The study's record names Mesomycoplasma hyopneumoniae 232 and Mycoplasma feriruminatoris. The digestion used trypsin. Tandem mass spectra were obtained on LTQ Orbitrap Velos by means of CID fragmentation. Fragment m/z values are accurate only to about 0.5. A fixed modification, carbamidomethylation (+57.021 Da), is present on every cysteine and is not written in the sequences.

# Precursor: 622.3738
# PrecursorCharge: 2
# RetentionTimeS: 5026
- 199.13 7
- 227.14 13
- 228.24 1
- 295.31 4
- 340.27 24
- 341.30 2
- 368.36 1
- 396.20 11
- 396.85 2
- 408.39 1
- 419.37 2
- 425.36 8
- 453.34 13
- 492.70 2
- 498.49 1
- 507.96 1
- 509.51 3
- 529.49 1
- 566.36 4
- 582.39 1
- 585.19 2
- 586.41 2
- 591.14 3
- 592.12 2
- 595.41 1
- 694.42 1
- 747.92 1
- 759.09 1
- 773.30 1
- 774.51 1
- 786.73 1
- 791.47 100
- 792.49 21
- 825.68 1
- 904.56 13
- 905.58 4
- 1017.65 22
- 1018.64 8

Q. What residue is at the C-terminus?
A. Lysine (K)

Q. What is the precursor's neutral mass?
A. By the relation M = (m/z − 1.00728) × 2, M is 1242.733 Da.

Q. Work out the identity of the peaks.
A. 791.47 y7 | 340.27 b3 | 1017.65 y9 | 792.49 y7 M+1 | 904.56 y8 | 227.14 b2 | 453.34 b4 | 396.20 y7^2 | 425.36 a4 | 1018.64 y9 M+1 | 199.13 a2 | 566.36 y5 | 905.58 y8 M+1 | 509.51 y9^2

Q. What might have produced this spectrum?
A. LILLPQFSQGK
Reliability: near certain
Alternative assignments: none found

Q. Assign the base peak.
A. What appears at m/z 791.47 is y7, namely the last 7 residues (PQFSQGK), charge 1+.

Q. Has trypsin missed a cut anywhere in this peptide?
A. None present.